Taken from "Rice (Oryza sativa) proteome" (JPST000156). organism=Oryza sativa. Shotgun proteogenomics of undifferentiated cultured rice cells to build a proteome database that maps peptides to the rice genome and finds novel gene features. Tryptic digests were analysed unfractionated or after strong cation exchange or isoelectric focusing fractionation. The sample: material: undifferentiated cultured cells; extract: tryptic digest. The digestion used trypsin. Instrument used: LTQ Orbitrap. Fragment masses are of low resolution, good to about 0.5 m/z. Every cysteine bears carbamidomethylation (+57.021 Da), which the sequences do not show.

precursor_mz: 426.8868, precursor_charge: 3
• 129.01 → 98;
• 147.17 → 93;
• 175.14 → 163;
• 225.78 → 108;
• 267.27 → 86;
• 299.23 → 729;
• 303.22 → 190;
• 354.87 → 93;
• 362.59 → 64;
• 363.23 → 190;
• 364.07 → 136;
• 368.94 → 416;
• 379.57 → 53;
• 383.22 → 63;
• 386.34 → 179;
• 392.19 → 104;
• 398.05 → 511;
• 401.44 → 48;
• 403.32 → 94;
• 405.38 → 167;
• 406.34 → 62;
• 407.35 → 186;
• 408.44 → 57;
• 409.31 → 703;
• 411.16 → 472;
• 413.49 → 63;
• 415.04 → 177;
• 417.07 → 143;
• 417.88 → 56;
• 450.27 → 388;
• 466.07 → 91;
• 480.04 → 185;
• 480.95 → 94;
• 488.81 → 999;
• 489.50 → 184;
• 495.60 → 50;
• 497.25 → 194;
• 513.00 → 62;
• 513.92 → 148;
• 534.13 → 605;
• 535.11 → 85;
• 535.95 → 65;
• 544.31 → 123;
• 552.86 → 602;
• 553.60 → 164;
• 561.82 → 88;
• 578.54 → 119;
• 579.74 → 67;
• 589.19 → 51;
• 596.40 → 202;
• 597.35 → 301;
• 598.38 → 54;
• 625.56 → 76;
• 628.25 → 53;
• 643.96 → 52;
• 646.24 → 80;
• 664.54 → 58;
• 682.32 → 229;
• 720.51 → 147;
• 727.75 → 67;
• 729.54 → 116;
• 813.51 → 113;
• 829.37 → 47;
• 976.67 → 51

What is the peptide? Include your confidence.
1) SSKYSEFFKR (99%)

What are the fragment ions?
y3 (450.27); y3 2+ (225.78); y4 (597.35); y4 2+ (299.23); y6 (813.51); y6 2+ (407.35); y9 2+ (596.40); y9 3+ (398.05); b6 (682.32); b7 (829.37); y5-H2O 2+ (354.87); a2 (147.17); y1 or b2 (175.14); y2 or b3 (303.22); y8 3+ or b9 3+ (368.94); y7 2+ or b8 2+ (488.81); y8 2+ or b9 2+ (552.86); y4 iso1 (598.38)

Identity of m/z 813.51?
mz=813.51; ion=y6; description=the last 6 residues (SEFFKR), charge 1+

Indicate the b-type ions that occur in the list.
b6 and b7.

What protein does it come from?
Os01g0839900 protein (Os01g0839900, A0A8J8Y991), residues 207 to 216.

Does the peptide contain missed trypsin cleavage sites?
The chain stayed uncut after K3 and K9, which makes 2.